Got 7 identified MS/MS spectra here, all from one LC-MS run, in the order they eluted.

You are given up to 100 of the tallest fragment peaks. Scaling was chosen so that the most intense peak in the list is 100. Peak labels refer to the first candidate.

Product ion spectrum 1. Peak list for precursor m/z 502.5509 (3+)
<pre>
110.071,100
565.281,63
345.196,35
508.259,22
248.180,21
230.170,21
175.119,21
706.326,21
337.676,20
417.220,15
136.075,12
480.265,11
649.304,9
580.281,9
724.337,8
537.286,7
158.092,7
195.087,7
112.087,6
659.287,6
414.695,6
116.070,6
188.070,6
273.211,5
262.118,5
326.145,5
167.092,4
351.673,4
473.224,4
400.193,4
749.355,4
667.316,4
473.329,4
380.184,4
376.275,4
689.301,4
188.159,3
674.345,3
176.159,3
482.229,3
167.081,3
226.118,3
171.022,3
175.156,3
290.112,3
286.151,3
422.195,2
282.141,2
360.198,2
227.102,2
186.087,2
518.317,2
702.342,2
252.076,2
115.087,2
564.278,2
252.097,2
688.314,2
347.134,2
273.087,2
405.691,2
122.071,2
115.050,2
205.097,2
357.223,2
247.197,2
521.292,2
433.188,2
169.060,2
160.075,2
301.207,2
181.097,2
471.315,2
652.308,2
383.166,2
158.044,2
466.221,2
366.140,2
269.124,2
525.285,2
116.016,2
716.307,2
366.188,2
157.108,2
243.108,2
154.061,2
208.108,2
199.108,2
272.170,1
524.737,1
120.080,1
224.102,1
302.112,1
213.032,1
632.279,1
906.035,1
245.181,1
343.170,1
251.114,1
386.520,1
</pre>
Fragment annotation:
175.119: y1
360.198: y3
417.220: y4
580.281: y5
345.196: b1
508.259: b2
565.281: b3
702.342: b4
351.673: b4²⁺
380.184: b5²⁺
157.108: y1-H2O
158.092: y1-NH3
286.151: y2-NH3
343.170: y3-NH3
400.193: y4-NH3
649.304: y6-H3PO4
706.326: y7-H3PO4
422.195: y8-H3PO4²⁺
414.695: b6-H3PO4²⁺
524.737: b8-H3PO4²⁺
480.265: a2
537.286: a3
674.345: a4
115.050: int(GG)
167.092: int(GH-CO)
186.087: int(GQ)
195.087: int(GH)
243.108: int(GGQ)
110.071: Imm-H
112.087: Imm-R-NH3
136.075: Imm-Y
230.170: whole tag
Likeliest peptide: (+229.16)-DYGHGS(+79.97)YGGQR
Confidence: 0.99
Lower-ranked matches: none
PTMs: a TMT 6/10/11-plex tag on the N-terminus and phosphorylation on S6
Formula: C58[13C]4H90N18[15N]O23P
Calculated monoisotopic mass: 1504.6299 Da
Precursor mass error: +0.6 ppm
Share of listed intensity explained: 67%
Protein: DBIRD complex subunit ZNF326 (ZNF326, Q5BKZ1)

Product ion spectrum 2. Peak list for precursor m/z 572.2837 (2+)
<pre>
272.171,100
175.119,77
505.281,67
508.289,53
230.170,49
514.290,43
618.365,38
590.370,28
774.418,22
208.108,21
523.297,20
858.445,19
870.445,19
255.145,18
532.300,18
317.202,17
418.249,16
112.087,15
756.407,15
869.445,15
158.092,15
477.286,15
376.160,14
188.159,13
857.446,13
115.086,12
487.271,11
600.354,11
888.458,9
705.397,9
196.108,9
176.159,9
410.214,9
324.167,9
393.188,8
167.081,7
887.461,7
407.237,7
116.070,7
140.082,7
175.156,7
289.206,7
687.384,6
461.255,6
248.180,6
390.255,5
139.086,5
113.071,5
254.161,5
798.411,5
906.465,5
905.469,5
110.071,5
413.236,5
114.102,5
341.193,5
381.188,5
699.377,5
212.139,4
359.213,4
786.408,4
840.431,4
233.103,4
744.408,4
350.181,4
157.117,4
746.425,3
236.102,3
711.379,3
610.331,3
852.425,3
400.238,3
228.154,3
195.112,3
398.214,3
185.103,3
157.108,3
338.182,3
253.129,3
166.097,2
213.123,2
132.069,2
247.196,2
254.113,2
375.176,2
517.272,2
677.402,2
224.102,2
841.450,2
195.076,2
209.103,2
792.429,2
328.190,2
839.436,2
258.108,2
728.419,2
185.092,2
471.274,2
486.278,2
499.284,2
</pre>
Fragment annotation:
175.119: y1
272.171: y2
317.202: b1
418.249: b2
505.281: b3
618.365: b4
705.397: b5
157.108: y1-H2O
158.092: y1-NH3
254.161: y2-H2O
255.145: y2-NH3
341.193: y3-H3PO4
400.238: b2-H2O
487.271: b3-H2O
600.354: b4-H2O
687.384: b5-H2O
774.418: b6-H3PO4
289.206: a1
390.255: a2
477.286: a3
590.370: a4
677.402: a5
523.297: precursor-H3PO4²⁺
112.087: Imm-R-NH3
230.170: whole tag
Likeliest peptide: (+229.16)-STSLSS(+79.97)PR
Confidence: 0.99
Lower-ranked matches: none
PTMs: a TMT 6/10/11-plex tag on the N-terminus and phosphorylation on S6
Formula: C41[13C]4H80N12[15N]O19P
Calculated monoisotopic mass: 1142.5536 Da
Precursor mass error: -0.6 ppm
Share of listed intensity explained: 52%
Protein: E3 ubiquitin-protein ligase Topors (TOPORS, Q9NS56)

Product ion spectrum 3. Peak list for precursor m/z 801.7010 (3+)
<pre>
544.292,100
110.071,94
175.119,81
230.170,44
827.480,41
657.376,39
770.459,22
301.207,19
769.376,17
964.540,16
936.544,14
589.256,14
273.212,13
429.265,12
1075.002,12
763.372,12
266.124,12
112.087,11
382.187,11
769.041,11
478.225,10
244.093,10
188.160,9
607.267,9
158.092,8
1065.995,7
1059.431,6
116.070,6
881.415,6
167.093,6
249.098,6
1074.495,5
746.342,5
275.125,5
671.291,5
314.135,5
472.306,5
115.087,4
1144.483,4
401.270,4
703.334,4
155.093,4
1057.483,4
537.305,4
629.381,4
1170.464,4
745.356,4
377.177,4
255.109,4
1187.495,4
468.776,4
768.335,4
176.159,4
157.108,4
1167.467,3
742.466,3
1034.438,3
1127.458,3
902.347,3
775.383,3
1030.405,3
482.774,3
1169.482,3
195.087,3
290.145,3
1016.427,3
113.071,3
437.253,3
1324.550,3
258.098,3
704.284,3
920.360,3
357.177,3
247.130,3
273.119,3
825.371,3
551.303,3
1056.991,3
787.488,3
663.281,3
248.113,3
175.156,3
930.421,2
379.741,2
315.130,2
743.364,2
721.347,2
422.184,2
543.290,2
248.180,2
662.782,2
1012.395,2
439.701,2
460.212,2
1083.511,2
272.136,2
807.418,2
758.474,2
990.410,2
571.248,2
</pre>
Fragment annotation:
175.119: y1
290.145: y2
377.177: y3
478.225: y4
607.267: y5
763.372: y6
382.187: y6²⁺
439.701: y7²⁺
301.207: b1
429.265: b2
544.292: b3
657.376: b4
770.459: b5
827.480: b6
964.540: b7
482.774: b7²⁺
551.303: b8²⁺
1057.483: b16²⁺
157.108: y1-H2O
158.092: y1-NH3
272.136: y2-H2O
273.119: y2-NH3
460.212: y4-H2O
589.256: y5-H2O
745.356: y6-H2O
746.342: y6-NH3
990.410: y8-NH3
671.291: y11-H3PO4²⁺
768.335: y13-H3PO4²⁺
881.415: y15-H3PO4²⁺
1065.995: b17-H3PO4²⁺
273.212: a1
401.270: a2
629.381: a4
742.466: a5
936.544: a7
769.041: precursor-H3PO4³⁺
167.093: int(GH-CO)
195.087: int(GH)
244.093: int(QD)
247.130: int(HH-CO)
266.124: int(HQ)
275.125: int(HH)
357.177: int(QDI)
110.071: Imm-H
112.087: Imm-R-NH3
230.170: whole tag
769.376: precursor-H3PO4³⁺ M+1
Likeliest peptide: (+229.16)-AQDIIGHHQS(+79.97)EDRETSDR
Confidence: 0.99
Lower-ranked matches: none
PTMs: a TMT 6/10/11-plex tag on the N-terminus and phosphorylation on S10
Formula: C91[13C]4H153N31[15N]O39P
Calculated monoisotopic mass: 2402.0815 Da
Precursor mass error: -0.1 ppm
Share of listed intensity explained: 79%
Protein: Zinc finger CCCH domain-containing protein 13 (ZC3H13, Q5T200)

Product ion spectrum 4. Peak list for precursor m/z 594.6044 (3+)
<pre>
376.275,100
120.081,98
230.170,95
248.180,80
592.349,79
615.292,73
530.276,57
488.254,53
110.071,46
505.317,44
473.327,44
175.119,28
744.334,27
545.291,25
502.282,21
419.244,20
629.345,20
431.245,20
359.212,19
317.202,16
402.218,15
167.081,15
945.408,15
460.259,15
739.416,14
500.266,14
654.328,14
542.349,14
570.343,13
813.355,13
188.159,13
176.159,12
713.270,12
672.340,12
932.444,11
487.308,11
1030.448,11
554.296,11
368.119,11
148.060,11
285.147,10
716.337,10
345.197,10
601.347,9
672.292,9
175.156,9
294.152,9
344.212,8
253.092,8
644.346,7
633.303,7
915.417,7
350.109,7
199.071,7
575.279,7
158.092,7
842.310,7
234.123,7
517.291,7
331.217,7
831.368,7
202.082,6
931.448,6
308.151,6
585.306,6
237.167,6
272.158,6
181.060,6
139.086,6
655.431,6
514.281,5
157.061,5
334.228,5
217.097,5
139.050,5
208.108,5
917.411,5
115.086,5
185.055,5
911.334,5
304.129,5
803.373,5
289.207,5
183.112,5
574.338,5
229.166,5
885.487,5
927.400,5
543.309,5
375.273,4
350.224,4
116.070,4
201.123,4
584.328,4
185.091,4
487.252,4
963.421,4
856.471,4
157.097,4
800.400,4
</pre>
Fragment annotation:
376.275: y1
505.317: y2
592.349: y3
739.416: y4
317.202: b1
431.245: b2
713.270: b4
842.310: b5
487.308: y2-H2O
574.338: y3-H2O
500.266: b3-H3PO4
615.292: b4-H3PO4
744.334: b5-H3PO4
831.368: b6-H3PO4
911.334: b6-H2O
945.408: b7-H3PO4
289.207: a1
120.081: Imm-F
230.170: whole tag
Likeliest peptide: (+229.16)-SNS(+79.97)DESNFSEK(+229.16)
Confidence: 0.99
Lower-ranked matches: none
PTMs: a TMT 6/10/11-plex tag on the N-terminus, phosphorylation on S3 and a TMT 6/10/11-plex tag on K11
Formula: C65[13C]8H115N16[15N]2O31P
Calculated monoisotopic mass: 1780.7922 Da
Precursor mass error: -0.5 ppm
Share of listed intensity explained: 41%
Protein: B-cell lymphoma/leukemia 10 (BCL10, O95999)

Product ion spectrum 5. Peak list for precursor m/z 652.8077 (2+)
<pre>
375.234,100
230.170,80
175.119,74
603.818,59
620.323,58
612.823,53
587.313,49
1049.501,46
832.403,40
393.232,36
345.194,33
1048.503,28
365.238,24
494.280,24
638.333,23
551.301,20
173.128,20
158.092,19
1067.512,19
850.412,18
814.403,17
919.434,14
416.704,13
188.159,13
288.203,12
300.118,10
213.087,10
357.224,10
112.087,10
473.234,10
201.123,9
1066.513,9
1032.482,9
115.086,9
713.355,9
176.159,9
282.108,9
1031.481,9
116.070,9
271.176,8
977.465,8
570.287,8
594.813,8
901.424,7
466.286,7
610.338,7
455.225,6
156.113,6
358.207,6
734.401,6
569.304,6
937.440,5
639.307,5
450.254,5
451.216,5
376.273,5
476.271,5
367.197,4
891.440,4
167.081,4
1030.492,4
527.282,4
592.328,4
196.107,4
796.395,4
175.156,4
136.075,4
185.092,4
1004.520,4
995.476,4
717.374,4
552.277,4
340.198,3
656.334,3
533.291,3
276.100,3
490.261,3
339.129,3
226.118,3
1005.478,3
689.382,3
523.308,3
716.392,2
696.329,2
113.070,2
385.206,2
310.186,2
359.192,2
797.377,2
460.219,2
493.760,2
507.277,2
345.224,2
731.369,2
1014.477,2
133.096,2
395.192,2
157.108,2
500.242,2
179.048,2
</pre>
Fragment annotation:
175.119: y1
288.203: y2
375.234: y3
490.261: y4
587.313: y5
393.232: b1
494.280: b2
551.301: b3
157.108: y1-H2O
158.092: y1-NH3
271.176: y2-NH3
357.224: y3-H2O
358.207: y3-NH3
473.234: y4-NH3
569.304: y5-H2O
570.287: y5-NH3
656.334: y6-H3PO4
713.355: y7-H3PO4
814.403: y8-H3PO4
476.271: b2-H2O
533.291: b3-H2O
620.323: b4-H3PO4
717.374: b5-H3PO4
832.403: b6-H3PO4
919.434: b7-H3PO4
365.238: a1
466.286: a2
523.308: a3
603.818: precursor-H3PO4²⁺
173.128: int(SL-CO)
185.092: int(PD-CO)
201.123: int(SL)
213.087: int(PD)
282.108: int(PDS-H2O)
300.118: int(PDS)
112.087: Imm-R-NH3
136.075: Imm-Y
230.170: whole tag
Likeliest peptide: (+229.16)-YTGS(+79.97)PDSLR
Confidence: 0.99
Lower-ranked matches: none
PTMs: a TMT 6/10/11-plex tag on the N-terminus and phosphorylation on S4
Formula: C50[13C]4H87N13[15N]O21P
Calculated monoisotopic mass: 1303.6012 Da
Precursor mass error: -0.3 ppm
Share of listed intensity explained: 62%

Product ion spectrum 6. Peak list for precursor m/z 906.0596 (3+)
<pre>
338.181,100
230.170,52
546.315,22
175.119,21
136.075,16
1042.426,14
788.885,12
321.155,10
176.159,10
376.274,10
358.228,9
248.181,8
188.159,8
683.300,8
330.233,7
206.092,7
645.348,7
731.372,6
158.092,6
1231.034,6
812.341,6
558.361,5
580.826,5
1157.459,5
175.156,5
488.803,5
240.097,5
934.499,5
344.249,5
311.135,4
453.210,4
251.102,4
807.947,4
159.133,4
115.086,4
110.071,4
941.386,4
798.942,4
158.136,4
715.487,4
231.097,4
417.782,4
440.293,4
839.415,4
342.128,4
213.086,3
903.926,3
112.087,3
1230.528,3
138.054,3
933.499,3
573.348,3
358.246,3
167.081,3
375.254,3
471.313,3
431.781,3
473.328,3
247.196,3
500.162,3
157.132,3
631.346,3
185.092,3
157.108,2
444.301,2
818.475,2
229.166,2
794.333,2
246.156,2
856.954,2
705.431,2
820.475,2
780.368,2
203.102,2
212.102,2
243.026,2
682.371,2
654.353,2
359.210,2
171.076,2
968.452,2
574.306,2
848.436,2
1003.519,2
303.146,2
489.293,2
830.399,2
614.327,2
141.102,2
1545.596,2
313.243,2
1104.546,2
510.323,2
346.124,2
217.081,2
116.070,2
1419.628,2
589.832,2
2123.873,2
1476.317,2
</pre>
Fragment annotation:
175.119: y1
338.181: y2
453.210: y3
683.300: y5
812.341: y6
941.386: y7
1042.426: y8
1157.459: y9
358.228: b1
715.487: b2
358.246: b2²⁺
431.781: b3²⁺
488.803: b4²⁺
546.315: b5²⁺
780.368: b9²⁺
157.108: y1-H2O
158.092: y1-NH3
321.155: y2-NH3
794.333: y6-H2O
580.826: b6-H3PO4²⁺
645.348: b7-H3PO4²⁺
731.372: b9-H3PO4²⁺
788.885: b10-H3PO4²⁺
839.415: b11-H3PO4²⁺
903.926: b12-H3PO4²⁺
968.452: b13-H3PO4²⁺
330.233: a1
203.102: int(TE-CO)
213.086: int(TE-H2O)
217.081: int(DT)
231.097: int(TE)
346.124: int(DTE)
112.087: Imm-R-NH3
136.075: Imm-Y
230.170: whole tag
Likeliest peptide: (+229.16)-QK(+229.16)FNDS(+79.97)EGDDTEETEDYR
Confidence: 0.99
Lower-ranked matches: none
PTMs: a TMT 6/10/11-plex tag on the N-terminus, a TMT 6/10/11-plex tag on K2 and phosphorylation on S6
Formula: C104[13C]8H169N26[15N]2O48P
Calculated monoisotopic mass: 2715.1591 Da
Precursor mass error: -0.8 ppm
Share of listed intensity explained: 63%
Protein: Bcl-2-associated transcription factor 1 (BCLAF1, Q9NYF8)

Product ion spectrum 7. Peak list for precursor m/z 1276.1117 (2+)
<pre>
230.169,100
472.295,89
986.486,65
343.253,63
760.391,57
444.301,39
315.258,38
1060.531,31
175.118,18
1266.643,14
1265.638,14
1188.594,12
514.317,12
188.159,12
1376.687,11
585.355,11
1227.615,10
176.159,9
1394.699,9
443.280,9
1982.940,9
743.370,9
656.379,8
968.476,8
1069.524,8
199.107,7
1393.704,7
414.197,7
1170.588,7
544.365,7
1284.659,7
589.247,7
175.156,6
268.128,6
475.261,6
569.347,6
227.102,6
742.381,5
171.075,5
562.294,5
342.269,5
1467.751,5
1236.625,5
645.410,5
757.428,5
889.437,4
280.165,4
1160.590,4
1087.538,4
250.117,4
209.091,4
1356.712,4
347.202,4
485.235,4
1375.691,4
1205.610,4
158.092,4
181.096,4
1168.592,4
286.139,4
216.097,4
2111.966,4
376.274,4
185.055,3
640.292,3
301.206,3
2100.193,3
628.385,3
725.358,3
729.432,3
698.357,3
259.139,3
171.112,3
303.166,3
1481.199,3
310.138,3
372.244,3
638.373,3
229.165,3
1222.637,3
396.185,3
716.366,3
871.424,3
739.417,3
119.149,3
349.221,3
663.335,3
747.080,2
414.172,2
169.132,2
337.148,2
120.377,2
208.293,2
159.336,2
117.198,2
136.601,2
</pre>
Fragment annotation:
175.118: y1
347.202: y3
475.261: y4
562.294: y5
663.335: y6
760.391: y7
889.437: y8
986.486: y9
343.253: b1
472.295: b2
569.347: b3
656.379: b4
757.428: b5
1060.531: b8
1188.594: b9
158.092: y1-NH3
259.139: y2-NH3
742.381: y7-H2O
743.370: y7-NH3
871.424: y8-H2O
968.476: y9-H2O
1069.524: y10-H3PO4
1168.592: y11-H3PO4
1265.638: y12-H3PO4
1393.704: y13-H3PO4
638.373: b4-H2O
739.417: b5-H2O
1170.588: b9-H2O
1467.751: b12-H3PO4
315.258: a1
444.301: a2
628.385: a4
729.432: a5
1160.590: a9
171.112: int(PT-CO)
181.096: int(PT-H2O)
199.107: int(PT)
209.091: int(EP-H2O)
216.097: int(SQ)
227.102: int(EP)
268.128: int(PST-H2O)
286.139: int(PST)
414.197: int(PTSQ)
485.235: int(PTSQA)
589.247: int(PSTSTD)
640.292: int(PEPTSQ)
230.169: whole tag
1266.643: y12-H3PO4 M+1
1394.699: y13-H3PO4 M+1
Likeliest peptide: (+229.16)-LEPSTSTDQPVT(+79.97)PEPTSQATR
Confidence: 0.99
Lower-ranked matches: none
PTMs: a TMT 6/10/11-plex tag on the N-terminus and phosphorylation on T12
Formula: C101[13C]4H173N27[15N]O43P
Calculated monoisotopic mass: 2550.2053 Da
Precursor mass error: +1.4 ppm
Share of listed intensity explained: 77%
Protein: Mediator of DNA damage checkpoint protein 1 (MDC1, Q14676)

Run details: The sample comes from Homo sapiens. Experimental condition: strain: KKU-213; material: biliary tract cancer cells; extract: IMAC phosphopeptide enrichment. The protein sample was treated with trypsin for digestion. The data come from Q Exactive.